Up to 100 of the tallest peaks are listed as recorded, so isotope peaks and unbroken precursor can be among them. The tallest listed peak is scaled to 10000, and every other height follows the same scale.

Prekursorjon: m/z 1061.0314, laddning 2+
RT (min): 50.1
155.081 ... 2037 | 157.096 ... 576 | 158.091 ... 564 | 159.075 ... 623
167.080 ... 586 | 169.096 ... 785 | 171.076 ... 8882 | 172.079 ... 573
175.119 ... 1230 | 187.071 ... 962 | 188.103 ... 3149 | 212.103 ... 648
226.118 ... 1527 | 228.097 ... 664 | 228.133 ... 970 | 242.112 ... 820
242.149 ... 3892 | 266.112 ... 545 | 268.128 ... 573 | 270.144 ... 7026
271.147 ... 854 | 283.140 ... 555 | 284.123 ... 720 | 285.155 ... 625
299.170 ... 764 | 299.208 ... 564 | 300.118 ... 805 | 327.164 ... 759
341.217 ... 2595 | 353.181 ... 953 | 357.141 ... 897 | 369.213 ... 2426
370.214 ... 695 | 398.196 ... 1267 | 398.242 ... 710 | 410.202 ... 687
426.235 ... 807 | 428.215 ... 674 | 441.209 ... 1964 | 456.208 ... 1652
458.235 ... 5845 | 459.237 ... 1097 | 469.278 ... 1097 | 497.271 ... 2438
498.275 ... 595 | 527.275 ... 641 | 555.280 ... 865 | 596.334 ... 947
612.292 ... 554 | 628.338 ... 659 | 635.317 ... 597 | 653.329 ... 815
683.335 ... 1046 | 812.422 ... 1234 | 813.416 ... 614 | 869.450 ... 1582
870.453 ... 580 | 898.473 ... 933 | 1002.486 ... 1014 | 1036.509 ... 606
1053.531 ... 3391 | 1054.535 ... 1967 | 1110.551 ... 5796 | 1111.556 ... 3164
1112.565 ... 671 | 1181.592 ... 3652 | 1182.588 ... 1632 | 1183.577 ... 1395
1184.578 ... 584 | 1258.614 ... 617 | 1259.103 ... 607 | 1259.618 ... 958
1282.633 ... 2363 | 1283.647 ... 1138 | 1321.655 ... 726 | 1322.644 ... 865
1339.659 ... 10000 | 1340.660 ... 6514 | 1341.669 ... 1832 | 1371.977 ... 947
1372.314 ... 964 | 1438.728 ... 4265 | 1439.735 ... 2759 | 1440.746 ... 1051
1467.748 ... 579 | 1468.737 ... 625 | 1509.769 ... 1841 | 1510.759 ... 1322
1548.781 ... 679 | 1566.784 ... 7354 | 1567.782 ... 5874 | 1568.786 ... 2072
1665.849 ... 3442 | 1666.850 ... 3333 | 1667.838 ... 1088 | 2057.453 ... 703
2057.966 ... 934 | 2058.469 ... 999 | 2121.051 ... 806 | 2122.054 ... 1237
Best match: GEP[Oxidation]GVVGAVGTAGPSGPSGLPGER, probability 70%
Neutral mass: 2120.048 Da
Interpreted peaks: 155.081 = int. GP, 157.096 = int. GV, 158.091 = y1-NH3, 159.075 = a2, 171.076 = int. P[Oxidation]G, 172.079 = int. P[Oxidation]G isotope, 175.119 = y1, 187.071 = b2, 226.118 = int. AGP, 228.133 = int. VGA, 242.112 = int. GPS, 266.112 = int. PGE-H2O, 270.144 = int. P[Oxidation]GV, 271.147 = int. P[Oxidation]GV isotope, 284.123 = int. PGE, 285.155 = int. GAVG, 300.118 = b3, 327.164 = int. TAGP, 357.141 = b4, 369.213 = int. P[Oxidation]GVV, 370.214 = int. P[Oxidation]GVV isotope, 426.235 = int. P[Oxidation]GVVG, 428.215 = a5, 441.209 = y4-NH3, 456.208 = b5, 458.235 = y4, 459.237 = y4 isotope, 497.271 = int. P[Oxidation]GVVGA, 498.275 = int. P[Oxidation]GVVGA isotope, 555.280 = b6, 612.292 = b7, 628.338 = y6, 683.335 = b8, 812.422 = y8, 869.450 = y9, 870.453 = y9 isotope, 1036.509 = y11-NH3, 1053.531 = y11, 1054.535 = y11 isotope, 1110.551 = y12, 1111.556 = y12 isotope, 1112.565 = y12 2nd isotope, 1181.592 = y13, 1182.588 = y13 isotope, 1282.633 = y14, 1283.647 = y14 isotope, 1321.655 = y15-H2O, 1322.644 = y15-NH3, 1339.659 = y15, 1340.660 = y15 isotope, 1341.669 = y15 2nd isotope, 1438.728 = y16, 1439.735 = y16 isotope, 1440.746 = y16 2nd isotope, 1509.769 = y17, 1548.781 = y18-H2O, 1566.784 = y18, 1567.782 = y18 isotope, 1568.786 = y18 2nd isotope, 1665.849 = y19, 1666.850 = y19 isotope, 2121.051 = precursor, 2122.054 = precursor isotope

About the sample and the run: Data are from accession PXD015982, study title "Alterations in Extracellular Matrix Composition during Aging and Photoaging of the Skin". Material from Homo sapiens was analysed. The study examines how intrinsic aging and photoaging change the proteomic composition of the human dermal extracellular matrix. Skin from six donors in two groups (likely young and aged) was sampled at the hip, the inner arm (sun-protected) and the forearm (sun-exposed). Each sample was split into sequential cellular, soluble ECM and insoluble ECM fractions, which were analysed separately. Cryo-milled skin was extracted step-wise into a cellular fraction (NaCl/CHAPS), a soluble ECM fraction (chaotrope) and an insoluble ECM fraction (CNBr digest). Each fraction was digested by FASP with trypsin and analysed by nanoLC C18 120-min gradient on an LTQ Orbitrap Velos with top-20 CID. Conditions of this sample: material: skin, hip; extract: insoluble ECM fraction (CNBr digest). The enzyme used for digestion was trypsin. Instrument: LTQ Orbitrap Velos (fragmentation by HCD).